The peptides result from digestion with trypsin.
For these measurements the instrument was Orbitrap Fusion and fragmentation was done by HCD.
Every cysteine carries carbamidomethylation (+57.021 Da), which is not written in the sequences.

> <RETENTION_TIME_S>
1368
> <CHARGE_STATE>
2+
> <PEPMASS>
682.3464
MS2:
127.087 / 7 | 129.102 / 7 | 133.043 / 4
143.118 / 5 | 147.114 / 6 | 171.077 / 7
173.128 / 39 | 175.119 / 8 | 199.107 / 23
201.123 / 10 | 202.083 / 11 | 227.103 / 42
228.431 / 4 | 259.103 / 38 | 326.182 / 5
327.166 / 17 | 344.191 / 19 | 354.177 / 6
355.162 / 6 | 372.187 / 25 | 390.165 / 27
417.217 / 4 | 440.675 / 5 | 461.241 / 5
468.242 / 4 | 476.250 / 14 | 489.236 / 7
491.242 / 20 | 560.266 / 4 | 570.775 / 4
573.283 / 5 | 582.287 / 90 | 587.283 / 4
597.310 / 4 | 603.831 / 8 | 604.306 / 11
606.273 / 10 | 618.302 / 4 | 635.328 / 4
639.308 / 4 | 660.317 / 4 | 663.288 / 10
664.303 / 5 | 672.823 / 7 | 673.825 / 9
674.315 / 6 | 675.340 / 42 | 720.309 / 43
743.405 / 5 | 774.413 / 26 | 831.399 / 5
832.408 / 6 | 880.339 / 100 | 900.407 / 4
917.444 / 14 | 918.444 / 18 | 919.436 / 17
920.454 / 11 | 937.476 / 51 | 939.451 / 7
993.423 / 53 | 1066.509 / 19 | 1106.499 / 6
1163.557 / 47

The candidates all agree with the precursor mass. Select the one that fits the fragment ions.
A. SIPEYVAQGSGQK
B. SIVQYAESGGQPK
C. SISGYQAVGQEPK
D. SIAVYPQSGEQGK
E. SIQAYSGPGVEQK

It's A: SIPEYVAQGSGQK.

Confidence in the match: very strong
Peak labels: y1 (147.114), y5 (476.250), y6 (604.306), y7 (675.340), y8 (774.413), y9 (937.476), y10 (1066.509), y11 (1163.557), y11^2 (582.287), b2 (201.123), y1-H2O (129.102), y6-NH3 (587.283), y9-NH3 (920.454), y11-H2O^2 (573.283), a2 (173.128), p-NH3^2 (673.825), int(GSG) (202.083), int(PEY) (390.165), int(PEYV) (489.236)